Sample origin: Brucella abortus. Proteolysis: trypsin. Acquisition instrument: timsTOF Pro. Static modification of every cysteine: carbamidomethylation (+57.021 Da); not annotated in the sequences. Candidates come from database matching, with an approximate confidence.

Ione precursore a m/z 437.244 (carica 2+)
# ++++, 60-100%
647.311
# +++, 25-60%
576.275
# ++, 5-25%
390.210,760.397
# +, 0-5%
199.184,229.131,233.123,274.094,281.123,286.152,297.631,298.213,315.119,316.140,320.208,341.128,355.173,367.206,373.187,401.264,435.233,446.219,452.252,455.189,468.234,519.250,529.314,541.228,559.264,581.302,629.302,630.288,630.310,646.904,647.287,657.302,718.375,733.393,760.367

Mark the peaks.
ion	m/z
y4	390.210
y5 +E	519.250
y6 +G	576.275
y7 +A	647.311
y8 +L	760.397
b3 +LLA	298.213
y2-NH3	229.131
y3-NH3	286.152
y4-NH3	373.187
y7-H2O	629.302
y7-NH3	630.288
a2	199.184

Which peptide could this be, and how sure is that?
LLAGESGAR
Probability: 0.99
Other contenders: -

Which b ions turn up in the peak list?
b3.